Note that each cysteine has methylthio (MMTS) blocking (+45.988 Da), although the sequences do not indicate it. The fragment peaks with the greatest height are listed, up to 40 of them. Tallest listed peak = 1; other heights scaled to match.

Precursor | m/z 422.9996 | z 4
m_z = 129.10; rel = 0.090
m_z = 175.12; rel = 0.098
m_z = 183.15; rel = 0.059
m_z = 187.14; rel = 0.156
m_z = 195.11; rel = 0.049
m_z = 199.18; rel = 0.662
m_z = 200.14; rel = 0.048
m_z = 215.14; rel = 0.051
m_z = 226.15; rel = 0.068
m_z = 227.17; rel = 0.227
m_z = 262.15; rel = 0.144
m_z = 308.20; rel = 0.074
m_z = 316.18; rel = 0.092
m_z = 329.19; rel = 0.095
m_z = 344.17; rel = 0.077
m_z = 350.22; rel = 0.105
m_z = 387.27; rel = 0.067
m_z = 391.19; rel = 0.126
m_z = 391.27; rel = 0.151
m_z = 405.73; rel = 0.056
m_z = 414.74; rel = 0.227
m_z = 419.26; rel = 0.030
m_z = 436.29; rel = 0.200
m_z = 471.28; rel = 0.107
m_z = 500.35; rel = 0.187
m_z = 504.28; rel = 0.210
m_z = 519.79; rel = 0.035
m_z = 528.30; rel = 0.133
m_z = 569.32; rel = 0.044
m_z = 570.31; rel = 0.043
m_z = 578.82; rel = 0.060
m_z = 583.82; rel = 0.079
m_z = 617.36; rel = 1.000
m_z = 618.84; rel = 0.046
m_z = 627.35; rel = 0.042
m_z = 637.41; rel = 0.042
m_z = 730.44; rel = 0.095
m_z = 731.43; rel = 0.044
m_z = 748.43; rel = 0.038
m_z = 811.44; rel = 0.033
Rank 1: KPPLPTNIEITRPGR (99%)
Modifications: none
Chemical formula: C75H129N23O21
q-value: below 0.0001
Protein match: Vacuolar transporter chaperone complex subunit 4 (VTC4, P47075)
Protein's organism: Saccharomyces cerevisiae
Matched peaks: y1+ = 175.12, int(IT-CO) = 187.14, int(PP) = 195.11, int(IT) = 215.14, b2+ = 226.15, int(PPL) = 308.20, y3+ = 329.19, y6++ = 350.22, y7-H2O++ = 405.73, y7++ = 414.74, b4-NH3+ = 419.26, b4+ = 436.29, y8++ = 471.28, y9-NH3++ = 519.79, y9++ = 528.30, y5-NH3+ = 569.32, y10-NH3++ = 570.31, y10++ = 578.82, b6-NH3+ = 617.36, y11++ = 627.35, b7+ = 748.43, y7-NH3+ = 811.44

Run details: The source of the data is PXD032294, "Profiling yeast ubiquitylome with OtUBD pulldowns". The sample derives from Saccharomyces cerevisiae. Sample details: material: whole cell lysate, affinity pulldown eluate; medium: YPD; time: mid-exponential phase. The proteins underwent trypsin digestion. The experiment used Q Exactive as its mass spectrometer.